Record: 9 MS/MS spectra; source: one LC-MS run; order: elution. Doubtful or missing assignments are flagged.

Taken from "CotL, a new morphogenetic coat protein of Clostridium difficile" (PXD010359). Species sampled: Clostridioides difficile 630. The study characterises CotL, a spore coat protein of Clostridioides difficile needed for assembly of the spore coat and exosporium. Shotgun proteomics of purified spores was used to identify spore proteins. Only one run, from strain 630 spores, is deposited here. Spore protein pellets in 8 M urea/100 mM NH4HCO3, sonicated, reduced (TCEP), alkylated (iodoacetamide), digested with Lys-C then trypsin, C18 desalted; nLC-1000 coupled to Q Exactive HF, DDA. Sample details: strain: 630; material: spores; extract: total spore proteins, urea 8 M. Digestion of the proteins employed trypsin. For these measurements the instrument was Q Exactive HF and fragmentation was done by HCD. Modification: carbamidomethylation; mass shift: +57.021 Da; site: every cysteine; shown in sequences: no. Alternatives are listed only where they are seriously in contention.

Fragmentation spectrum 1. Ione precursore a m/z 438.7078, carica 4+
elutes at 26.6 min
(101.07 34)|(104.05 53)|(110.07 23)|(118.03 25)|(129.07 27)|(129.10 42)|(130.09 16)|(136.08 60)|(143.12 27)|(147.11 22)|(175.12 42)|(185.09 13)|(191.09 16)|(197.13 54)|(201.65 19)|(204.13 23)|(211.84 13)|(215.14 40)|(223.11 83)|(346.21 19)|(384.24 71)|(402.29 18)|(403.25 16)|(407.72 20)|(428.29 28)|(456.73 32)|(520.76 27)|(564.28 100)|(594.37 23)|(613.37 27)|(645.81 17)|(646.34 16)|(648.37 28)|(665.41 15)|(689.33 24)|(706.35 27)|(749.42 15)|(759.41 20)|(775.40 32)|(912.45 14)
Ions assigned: int. GA-CO (101.07); imm M (104.05); imm H (110.07); int. GA (129.07); imm Y (136.08); y1 (175.12); y3 2+ (201.65); a2 (215.14); y3 (402.29); y7 2+ (456.73); y9 2+ (520.76); y10 2+ (564.28); y11 2+ (645.81); y12 2+ (689.33); y6 (775.40); y7 (912.45)
Shortlist:
- EIMSYSGAHEEDVKR selected as M+1, near certain
Share of listed intensity explained: 46% | Precursor neutral mass: 1750.802 Da (M+1 peak)

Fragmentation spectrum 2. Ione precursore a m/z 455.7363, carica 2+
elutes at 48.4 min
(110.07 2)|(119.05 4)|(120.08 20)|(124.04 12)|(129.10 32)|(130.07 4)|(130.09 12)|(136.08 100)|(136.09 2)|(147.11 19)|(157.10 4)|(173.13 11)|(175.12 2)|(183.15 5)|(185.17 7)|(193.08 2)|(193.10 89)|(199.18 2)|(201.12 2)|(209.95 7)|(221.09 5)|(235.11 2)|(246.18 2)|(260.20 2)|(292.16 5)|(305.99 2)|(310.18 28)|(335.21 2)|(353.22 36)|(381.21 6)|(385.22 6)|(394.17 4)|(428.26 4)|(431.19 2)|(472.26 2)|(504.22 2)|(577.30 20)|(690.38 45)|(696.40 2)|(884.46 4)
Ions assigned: y1-H2O (129.10); y1-NH3 (130.09); imm Y (136.08); y1 (147.11); a2 (193.10); b2 (221.09); y2-H2O (292.16); y2 (310.18); int. ID[-18.0106]GI (381.21); b4 (431.19); y5 (577.30); y6 (690.38)
Shortlist:
- GYID[-18.0106]GIYK, very likely
Share of listed intensity explained: 70% | Precursor neutral mass: 909.458 Da

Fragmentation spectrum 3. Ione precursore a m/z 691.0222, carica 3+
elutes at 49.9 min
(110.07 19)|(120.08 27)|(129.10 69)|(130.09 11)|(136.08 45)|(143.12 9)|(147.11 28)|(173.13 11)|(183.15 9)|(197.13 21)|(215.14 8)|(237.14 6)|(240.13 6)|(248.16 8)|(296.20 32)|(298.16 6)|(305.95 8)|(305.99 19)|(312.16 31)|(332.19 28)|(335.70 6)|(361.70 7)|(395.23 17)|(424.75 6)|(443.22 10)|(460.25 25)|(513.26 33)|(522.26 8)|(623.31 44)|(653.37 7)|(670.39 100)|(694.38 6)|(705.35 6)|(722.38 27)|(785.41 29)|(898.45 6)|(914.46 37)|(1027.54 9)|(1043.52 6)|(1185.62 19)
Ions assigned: imm H (110.07); y1-H2O (129.10); y1-NH3 (130.09); imm Y (136.08); y1 (147.11); int. TI-H2O (197.13); int. TI (215.14); int. HV (237.14); b2-H2O (240.13); b5 2+ (312.16); y3 (332.19); y6 2+ (335.70); b6 2+ (361.70); b7 2+ (443.22); y4 (460.25); b9-H2O 2+ (513.26); b9 2+ (522.26); b5 (623.31); y6-NH3 (653.37); y6 (670.39); b6-NH3 (705.35); b6 (722.38); y7 (785.41); b16 2+ (898.45); y8 (914.46); y9 (1027.54); b9 (1043.52); y11 (1185.62)
Shortlist:
- KEDIHVYGTIEDPIQGQK selected as M+1, near certain
Share of listed intensity explained: 80% | Precursor neutral mass: 2070.045 Da (M+1 peak)

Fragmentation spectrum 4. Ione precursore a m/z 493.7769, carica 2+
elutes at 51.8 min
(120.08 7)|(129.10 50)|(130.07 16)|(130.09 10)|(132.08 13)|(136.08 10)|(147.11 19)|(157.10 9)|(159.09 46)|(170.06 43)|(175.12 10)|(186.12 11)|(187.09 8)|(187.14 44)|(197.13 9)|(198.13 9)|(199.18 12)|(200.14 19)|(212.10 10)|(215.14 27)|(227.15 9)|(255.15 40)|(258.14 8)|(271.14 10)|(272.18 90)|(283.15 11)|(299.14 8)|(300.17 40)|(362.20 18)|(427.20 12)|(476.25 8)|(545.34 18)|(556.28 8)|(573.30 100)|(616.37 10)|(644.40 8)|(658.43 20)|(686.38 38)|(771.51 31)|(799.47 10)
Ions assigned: y1-H2O (129.10); y1-NH3 (130.09); y1 (147.11); imm W (159.09); int. PN (212.10); y2-NH3 (258.14); a2 (272.18); int. PNS (299.14); b2 (300.17); y3 (362.20); int. PNSQ (427.20); y4 (476.25); y5-NH3 (556.28); y5 (573.30); y6 (686.38); y7 (799.47)
Shortlist:
- WLIPNSQK selected as M+1, near certain
Share of listed intensity explained: 54% | Precursor neutral mass: 985.539 Da (M+1 peak)

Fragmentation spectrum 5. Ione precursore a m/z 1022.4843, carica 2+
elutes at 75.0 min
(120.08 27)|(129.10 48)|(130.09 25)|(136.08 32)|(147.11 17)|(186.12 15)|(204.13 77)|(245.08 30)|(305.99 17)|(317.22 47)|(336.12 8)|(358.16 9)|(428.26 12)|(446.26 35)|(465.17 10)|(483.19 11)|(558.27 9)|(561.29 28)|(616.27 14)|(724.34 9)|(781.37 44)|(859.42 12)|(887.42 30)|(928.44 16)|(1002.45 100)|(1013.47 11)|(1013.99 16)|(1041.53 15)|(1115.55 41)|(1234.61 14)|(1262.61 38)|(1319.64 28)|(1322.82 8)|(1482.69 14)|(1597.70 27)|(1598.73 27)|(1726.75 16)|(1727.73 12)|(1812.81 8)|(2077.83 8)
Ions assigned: imm F (120.08); y1-H2O (129.10); y1-NH3 (130.09); imm Y (136.08); y1 (147.11); y2-H2O (186.12); y2 (204.13); int. DE (245.08); y3 (317.22); int. GYD (336.12); y4-H2O (428.26); y4 (446.26); int. GYDE (465.17); int. FGYD (483.19); b10 2+ (558.27); y5 (561.29); b5 (616.27); y6 (724.34); y7 (781.37); a8 (859.42); b8 (887.42); y8 (928.44); b9 (1002.45); parent-NH3 2+ (1013.47); y9 (1041.53); b10 (1115.55); a11 (1234.61); b11 (1262.61); b12 (1319.64); b13 (1482.69); b14 (1597.70); b15 (1726.75)
Shortlist:
- NTERDTGIDLFGYDELGK selected as M+1, near certain
Share of listed intensity explained: 89% | Precursor neutral mass: 2042.954 Da (M+1 peak)

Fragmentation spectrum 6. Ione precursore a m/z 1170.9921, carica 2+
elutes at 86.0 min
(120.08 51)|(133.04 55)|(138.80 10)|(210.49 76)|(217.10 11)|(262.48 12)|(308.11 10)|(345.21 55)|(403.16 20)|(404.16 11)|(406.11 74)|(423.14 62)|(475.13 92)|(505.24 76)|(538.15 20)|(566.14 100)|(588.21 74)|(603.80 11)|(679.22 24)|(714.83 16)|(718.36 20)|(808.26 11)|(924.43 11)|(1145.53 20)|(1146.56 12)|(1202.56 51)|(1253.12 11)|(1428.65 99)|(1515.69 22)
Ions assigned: imm F (120.08); a1 (133.04); y3 (345.21); int. CIE (403.16); b3 (423.14); y4 (505.24); y13 2+ (714.83); y6 (718.36); y10 (1145.53); y11 (1202.56); y13 (1428.65); y14 (1515.69)
Shortlist:
- CDFCIESPEGPACVNVCPTK selected as M+1, very likely
Share of listed intensity explained: 49% | Precursor neutral mass: 2339.970 Da (M+1 peak)

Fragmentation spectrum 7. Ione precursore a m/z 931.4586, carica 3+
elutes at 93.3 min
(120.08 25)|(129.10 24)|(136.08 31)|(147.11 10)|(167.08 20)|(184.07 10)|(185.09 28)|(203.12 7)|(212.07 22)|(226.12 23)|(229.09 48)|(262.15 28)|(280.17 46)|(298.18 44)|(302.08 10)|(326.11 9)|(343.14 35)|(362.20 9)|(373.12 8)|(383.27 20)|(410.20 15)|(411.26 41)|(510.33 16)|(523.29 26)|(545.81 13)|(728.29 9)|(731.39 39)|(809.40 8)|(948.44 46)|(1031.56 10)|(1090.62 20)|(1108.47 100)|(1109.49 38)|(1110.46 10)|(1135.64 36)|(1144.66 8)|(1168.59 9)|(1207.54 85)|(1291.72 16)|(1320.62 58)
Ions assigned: imm F (120.08); y1-H2O (129.10); y1 (147.11); b2-NH3 (212.07); b2 (229.09); b3-NH3 (326.11); b3 (343.14); y9 (1031.56); y10 (1144.66); y11 (1291.72)
Shortlist:
- NNNIEEDEWDIQFIKEDALQSIK selected as M+1, very likely
Share of listed intensity explained: 19% | Precursor neutral mass: 2791.354 Da (M+1 peak)

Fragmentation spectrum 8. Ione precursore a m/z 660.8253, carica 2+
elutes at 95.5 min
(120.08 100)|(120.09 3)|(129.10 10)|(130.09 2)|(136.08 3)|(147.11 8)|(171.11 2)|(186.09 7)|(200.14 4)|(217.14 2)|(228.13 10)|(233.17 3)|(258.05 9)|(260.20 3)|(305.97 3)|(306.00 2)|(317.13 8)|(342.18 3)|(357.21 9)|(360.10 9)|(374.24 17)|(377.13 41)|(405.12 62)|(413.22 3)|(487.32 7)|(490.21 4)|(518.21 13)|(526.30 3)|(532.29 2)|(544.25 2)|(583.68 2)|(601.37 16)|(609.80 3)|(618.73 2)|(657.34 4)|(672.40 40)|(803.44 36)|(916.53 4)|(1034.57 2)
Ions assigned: imm F (120.08); y1-H2O (129.10); y1-NH3 (130.09); y1 (147.11); int. AN (186.09); int. NI-CO (200.14); int. NI (228.13); b2 (258.05); y2 (260.20); int. MAN (317.13); int. NIN (342.18); y3-NH3 (357.21); y3 (374.24); a3 (377.13); b3 (405.12); int. ANIN (413.22); y4 (487.32); a4 (490.21); b4 (518.21); y5 (601.37); y6 (672.40); y7 (803.44); y8 (916.53)
Shortlist:
- CN[-17.0265]FLMANINLK, likely
Precursor neutral mass: 1319.636 Da

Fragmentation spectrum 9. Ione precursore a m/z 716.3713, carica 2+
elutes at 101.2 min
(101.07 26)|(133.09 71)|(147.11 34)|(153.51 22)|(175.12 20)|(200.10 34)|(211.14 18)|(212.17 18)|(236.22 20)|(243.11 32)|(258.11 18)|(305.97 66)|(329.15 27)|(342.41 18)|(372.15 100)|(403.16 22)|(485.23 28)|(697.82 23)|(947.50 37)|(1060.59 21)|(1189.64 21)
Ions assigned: imm Q (101.07); y1 (147.11); b2 (243.11); int. QE (258.11); b3 (372.15); int. LEC (403.16); b4 (485.23); y7 (947.50); y8 (1060.59); y9 (1189.64)
Shortlist:
- [+43.0058]-AQELLECLWVK, toss-up
Precursor neutral mass: 1430.728 Da